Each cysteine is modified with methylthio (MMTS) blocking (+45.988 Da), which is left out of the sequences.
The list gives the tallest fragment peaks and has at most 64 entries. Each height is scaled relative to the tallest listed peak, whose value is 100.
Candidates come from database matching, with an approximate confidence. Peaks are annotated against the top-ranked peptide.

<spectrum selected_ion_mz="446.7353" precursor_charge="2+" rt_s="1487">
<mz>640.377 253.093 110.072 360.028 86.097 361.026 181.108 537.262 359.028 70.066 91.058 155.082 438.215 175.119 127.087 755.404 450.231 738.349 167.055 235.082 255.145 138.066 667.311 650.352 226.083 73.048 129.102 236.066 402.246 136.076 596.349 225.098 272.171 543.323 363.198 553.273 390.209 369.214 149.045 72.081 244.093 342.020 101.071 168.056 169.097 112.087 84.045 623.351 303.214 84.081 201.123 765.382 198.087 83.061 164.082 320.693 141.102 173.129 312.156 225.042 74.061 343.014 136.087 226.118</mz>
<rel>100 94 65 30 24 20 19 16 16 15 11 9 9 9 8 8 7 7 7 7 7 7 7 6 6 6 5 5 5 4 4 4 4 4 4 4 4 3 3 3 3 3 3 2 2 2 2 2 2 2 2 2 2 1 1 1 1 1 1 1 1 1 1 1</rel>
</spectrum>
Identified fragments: 70.066 immonium P; 72.081 immonium V; 74.061 immonium T; 110.072 immonium H; 112.087 immonium R-NH3; 141.102 internal PA-CO; 169.097 internal PA; 173.129 internal VT-CO; 175.119 y1+; 201.123 internal VT; 225.098 a2+; 235.082 b2-H2O+; 253.093 b2+; 255.145 y2-NH3+; 272.171 y2+; 320.693 y6++; 369.214 internal PAVT; 543.323 y5+; 623.351 y6-NH3+; 640.377 y6+; 755.404 y7+
Top candidate: HDPAVTPR
Probability correct: 0.99
PTMs: none | Theoretical neutral mass: 891.4563 Da | Explained intensity: 54% | Bond coverage: 5 of 7 | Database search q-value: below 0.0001 | From protein: Chorismate synthase ARO2 (ARO2, P28777) | Location: 338-345 | Residues whose order the peaks leave open: A4-T6

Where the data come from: Origin (species): Saccharomyces cerevisiae. Experimental condition: material: whole cell lysate, affinity pulldown eluate; medium: YPD; time: mid-exponential phase. Proteins were subjected to digestion with trypsin. Data were collected on Q Exactive.